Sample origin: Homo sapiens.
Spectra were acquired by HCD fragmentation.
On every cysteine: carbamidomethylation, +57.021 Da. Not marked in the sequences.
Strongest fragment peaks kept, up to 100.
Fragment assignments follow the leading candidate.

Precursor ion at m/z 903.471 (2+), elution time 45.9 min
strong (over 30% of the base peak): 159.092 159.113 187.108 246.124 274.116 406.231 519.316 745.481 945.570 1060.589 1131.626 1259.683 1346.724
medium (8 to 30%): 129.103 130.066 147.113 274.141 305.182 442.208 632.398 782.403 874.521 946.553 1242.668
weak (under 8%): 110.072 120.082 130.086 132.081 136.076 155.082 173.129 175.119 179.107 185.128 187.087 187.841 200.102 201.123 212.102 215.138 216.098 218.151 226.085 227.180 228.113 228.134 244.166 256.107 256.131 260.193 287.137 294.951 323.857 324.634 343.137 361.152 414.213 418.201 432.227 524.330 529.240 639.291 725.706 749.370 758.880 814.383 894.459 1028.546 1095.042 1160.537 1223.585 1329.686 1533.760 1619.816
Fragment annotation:
  147.113 y_1 +K
  218.151 y_2 +A
  305.182 y_3 +S
  406.231 y_4 +T
  519.316 y_5 +L
  632.398 y_6 +L
  745.481 y_7 +L
  874.521 y_8 +E
  945.570 y_9 +A
  1060.589 y_10 +D
  1131.626 y_11 +A
  1259.683 y_12 +Q
  1346.724 y_13 +S
  1619.816 y_15 +SW
  187.108 b_2 +SV
  274.141 b_3 +S
  129.103 y_1-H2O
  130.086 y_1-NH3
  201.123 y_2-NH3
  1242.668 y_12-NH3
  1329.686 y_13-NH3
  256.131 b_3-H2O
  442.208 b_4-H2O
  529.240 b_5-H2O
  159.113 a_2
  894.459 precursor-H2O 2+
  200.102 internal QA
  215.138 internal LT
  216.098 internal SQ
  246.124 internal SW-CO
  256.107 internal SW-H2O
  274.116 internal SW
  287.137 internal SQA
  361.152 internal SWS
  159.092 W immonium
Call: SVSWSQADAELLLTSAK
Assignment confidence: confident
Modifications: none; Molecular formula: C79H128N20O28; Theoretical neutral mass: 1804.9207 Da; Bonds covered: 15 of 16; Protein: Protein transport protein Sec31B (SEC31B, Q9NQW1); Protein positions: 265-281; Protein's organism: Homo sapiens; Residues whose order the peaks leave open: S1-V2